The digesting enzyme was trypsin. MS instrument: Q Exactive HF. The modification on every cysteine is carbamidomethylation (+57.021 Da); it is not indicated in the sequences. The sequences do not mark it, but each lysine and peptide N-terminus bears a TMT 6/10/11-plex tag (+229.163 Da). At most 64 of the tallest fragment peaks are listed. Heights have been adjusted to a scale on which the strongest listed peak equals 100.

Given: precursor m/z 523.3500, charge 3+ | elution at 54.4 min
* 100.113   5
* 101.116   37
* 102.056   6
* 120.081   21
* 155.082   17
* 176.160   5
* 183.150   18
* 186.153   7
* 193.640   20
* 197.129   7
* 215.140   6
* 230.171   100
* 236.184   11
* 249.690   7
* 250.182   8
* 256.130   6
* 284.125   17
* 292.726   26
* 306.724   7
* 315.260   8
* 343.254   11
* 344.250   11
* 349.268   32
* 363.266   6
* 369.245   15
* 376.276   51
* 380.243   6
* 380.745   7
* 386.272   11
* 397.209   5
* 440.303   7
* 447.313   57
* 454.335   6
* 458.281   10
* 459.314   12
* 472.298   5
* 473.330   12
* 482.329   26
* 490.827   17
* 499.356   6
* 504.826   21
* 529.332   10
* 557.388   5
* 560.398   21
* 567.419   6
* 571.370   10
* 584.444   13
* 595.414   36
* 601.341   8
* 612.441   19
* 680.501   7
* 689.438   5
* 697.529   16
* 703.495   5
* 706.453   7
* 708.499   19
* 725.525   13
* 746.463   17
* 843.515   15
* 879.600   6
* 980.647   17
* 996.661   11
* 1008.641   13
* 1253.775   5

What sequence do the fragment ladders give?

Precursor m/z = 523.3500, charge = 3+, neutral mass = 1567.028 Da.

Reading from the C-terminal end, the y series starts at water plus a proton (19.018):
y1 376.276: +357.258 = K(+229.16)
y2 447.313: +71.037 = A
y3 560.398: +113.085 = L/I
y4 689.438: +129.040 = E
y5 746.463: +57.025 = G
y6 843.515: +97.052 = P
Remaining mass between the last y ion and MH+: 724.52 = residues not identified by this step

Stepping through the b ions from the N-terminus, beginning from a proton (1.007):
b1 386.272: +385.265 = R with the terminal +229.16
b2 499.356: +113.084 = L/I
b3 612.441: +113.085 = L/I
b4 725.525: +113.084 = L/I
b6 879.600: +154.075 = a gap that could be G + P
b7 1008.641: +129.041 = E
MH+ less water exceeds the last b ion by 541.38, corresponding to residues not identified by this step

The match is the peptide RLLLPGELAK. Its calculated mass is 1567.023 Da. The mass differences alone cannot distinguish L from I.

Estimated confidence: 99%
Identified fragments: {"102.06": "imm(E)", "155.08": "internal PG", "193.64": "b(1)^2", "230.17": "tag ion", "250.18": "b(2)^2", "284.13": "internal PGE", "306.72": "b(3)^2", "363.27": "b(4)^2", "376.28": "y(1)", "386.27": "b(1)", "397.21": "internal LPGE", "440.30": "b(6)^2", "447.31": "y(2)", "482.33": "b(2)-NH3", "499.36": "b(2)", "504.83": "b(7)^2", "560.40": "y(3)", "584.44": "a(3)", "595.41": "b(3)-NH3", "612.44": "b(3)", "689.44": "y(4)", "697.53": "a(4)", "708.50": "b(4)-NH3", "725.53": "b(4)", "746.46": "y(5)", "843.52": "y(6)", "879.60": "b(6)", "980.65": "a(7)", "1008.64": "b(7)"}